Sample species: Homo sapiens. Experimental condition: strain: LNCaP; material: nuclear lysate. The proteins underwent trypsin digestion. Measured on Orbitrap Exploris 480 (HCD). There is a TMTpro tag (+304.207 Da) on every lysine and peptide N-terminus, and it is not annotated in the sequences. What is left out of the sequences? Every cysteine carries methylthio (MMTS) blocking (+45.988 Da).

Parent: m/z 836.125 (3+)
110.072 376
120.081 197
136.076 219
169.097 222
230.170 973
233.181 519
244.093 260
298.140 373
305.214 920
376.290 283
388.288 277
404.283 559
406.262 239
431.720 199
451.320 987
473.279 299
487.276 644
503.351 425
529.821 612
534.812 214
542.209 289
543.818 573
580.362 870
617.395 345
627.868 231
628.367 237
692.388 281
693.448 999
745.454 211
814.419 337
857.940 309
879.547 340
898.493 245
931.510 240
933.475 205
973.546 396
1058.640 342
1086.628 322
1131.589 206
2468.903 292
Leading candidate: KCSLPAEEDSVLEK
Assignment confidence: 99%
Other possibilities: none in contention
Modifications: only the fixed ones
Monoisotopic mass: 2505.3640 Da
Share of listed intensity explained: 55%
From protein: Microtubule-associated protein 4 (MAP4, P27816)
Position in protein: 634-647
Taxon: Homo sapiens
Observed mass: 2505.353 Da
Order not fixed by the main ion series: K1-S3, P5-A6, E8-D9
Peak assignments: 169.10 [int(PA)], 298.14 [int(PAE)], 305.21 [cleaved tag], 451.32 [y1], 487.28 [b3(2+)], 534.81 [b4-H2O(2+)], 542.21 [int(PAEED)], 543.82 [b4(2+)], 580.36 [y2], 627.87 [b6(2+)], 628.37 [b6(2+) M+1], 692.39 [b7(2+)], 693.45 [y3], 814.42 [b9(2+)], 857.94 [b10(2+)], 879.55 [y5], 973.55 [b3], 1058.64 [a4], 1086.63 [b4]